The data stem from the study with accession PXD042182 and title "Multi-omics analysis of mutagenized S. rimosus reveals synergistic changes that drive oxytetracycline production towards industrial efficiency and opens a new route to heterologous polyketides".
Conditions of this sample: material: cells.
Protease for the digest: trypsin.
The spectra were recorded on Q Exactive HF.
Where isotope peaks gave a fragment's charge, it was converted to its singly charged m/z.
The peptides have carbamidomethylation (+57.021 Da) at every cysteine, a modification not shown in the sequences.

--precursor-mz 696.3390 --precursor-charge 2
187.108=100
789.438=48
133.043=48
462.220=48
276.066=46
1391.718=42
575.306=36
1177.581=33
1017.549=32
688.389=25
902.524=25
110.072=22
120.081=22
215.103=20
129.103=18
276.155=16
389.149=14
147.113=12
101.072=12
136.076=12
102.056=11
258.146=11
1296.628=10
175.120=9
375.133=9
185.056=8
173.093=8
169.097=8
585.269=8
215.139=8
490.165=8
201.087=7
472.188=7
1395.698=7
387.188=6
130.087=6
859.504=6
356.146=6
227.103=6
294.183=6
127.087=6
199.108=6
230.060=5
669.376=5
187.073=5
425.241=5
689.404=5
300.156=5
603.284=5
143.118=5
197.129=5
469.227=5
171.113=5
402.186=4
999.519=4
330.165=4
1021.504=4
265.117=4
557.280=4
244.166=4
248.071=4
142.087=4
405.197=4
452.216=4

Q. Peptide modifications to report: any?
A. No, none to report.

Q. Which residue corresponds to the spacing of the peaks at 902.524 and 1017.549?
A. Here the gap is 115.025, a match for aspartate (D) with its residue mass of 115.027.

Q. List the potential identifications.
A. DVCDLTLLGEEK
Est. probability: 0.99

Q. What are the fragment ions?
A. y1 at 147.113; y2 at 276.155; y3 at 405.197; y4 at 462.220; y5 at 575.306; y6 at 688.389; y7 at 789.438; y8 at 902.524; y9 at 1017.549; y10 at 1177.581; b2 at 215.103; b3 at 375.133; b4 at 490.165; y1-H2O at 129.103; y1-NH3 at 130.087; y2-H2O at 258.146; y3-H2O at 387.188; a2 at 187.108; int LG-CO at 143.118; int LG at 171.113; int GE at 187.073; int LT-H2O at 197.129; int LT at 215.139; int CD-CO at 248.071; int CD at 276.066; int LGE at 300.156; int DLT at 330.165; int CDL at 389.149; immonium E at 102.056; immonium C(cam) at 133.043

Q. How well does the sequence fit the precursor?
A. Calculated m/z 696.3398 implies an error of -1.1 ppm.

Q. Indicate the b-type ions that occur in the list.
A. b2, b3 and b4.